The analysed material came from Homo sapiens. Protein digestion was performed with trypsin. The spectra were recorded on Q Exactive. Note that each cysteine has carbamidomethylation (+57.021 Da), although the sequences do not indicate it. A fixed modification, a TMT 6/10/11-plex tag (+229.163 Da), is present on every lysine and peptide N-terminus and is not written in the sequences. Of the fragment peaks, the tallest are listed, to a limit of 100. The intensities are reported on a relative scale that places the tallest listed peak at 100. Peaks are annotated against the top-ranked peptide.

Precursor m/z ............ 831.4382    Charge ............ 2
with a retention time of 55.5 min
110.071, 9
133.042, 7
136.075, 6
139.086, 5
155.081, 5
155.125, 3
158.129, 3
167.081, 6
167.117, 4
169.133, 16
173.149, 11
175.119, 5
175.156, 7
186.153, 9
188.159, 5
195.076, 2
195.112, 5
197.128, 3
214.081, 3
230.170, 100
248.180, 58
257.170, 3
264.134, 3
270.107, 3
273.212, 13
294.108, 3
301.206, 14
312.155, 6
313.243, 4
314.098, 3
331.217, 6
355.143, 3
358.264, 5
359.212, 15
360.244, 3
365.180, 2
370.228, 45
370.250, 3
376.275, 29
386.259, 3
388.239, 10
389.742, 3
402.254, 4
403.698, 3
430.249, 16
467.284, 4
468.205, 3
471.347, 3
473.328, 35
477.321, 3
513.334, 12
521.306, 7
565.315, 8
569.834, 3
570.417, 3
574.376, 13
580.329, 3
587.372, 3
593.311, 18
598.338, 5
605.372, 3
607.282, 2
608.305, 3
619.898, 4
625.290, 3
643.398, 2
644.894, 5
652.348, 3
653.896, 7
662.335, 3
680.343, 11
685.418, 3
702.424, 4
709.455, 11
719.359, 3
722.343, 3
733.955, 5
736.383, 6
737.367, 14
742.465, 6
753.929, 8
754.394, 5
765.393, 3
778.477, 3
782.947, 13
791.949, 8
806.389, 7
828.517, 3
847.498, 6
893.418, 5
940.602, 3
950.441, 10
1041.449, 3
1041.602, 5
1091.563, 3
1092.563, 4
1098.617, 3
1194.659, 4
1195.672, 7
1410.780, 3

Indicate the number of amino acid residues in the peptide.
11 residues in total.

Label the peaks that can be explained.
376.28,y1+ +K
473.33,y2+ +P
587.37,y3+ +N
828.52,y5+ +LQ
1194.66,y9+
301.21,b1+ +A
468.21,b2+ +S(+79.97)
358.26,y1-H2O+
370.23,b2-H3PO4+
467.28,b3-H3PO4+
736.38,b6-H3PO4+
1091.56,b9-H3PO4+
273.21,a1+
270.11,int. PGD
608.31,int. PPGDLQ
625.29,int. PGDLQN
230.17,intact tag
1092.56,b9-H3PO4+ isotope

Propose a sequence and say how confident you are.
AS(+79.97)PPGDLQNPK
Conf.: 99%

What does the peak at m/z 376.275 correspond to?
The signal at m/z 376.275 corresponds to y1+, namely the last residue (K), charge 1+.

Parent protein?
DNA fragmentation factor subunit alpha (DFFA, O00273), residues 314 to 324.

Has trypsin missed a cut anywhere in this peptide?
Zero missed sites.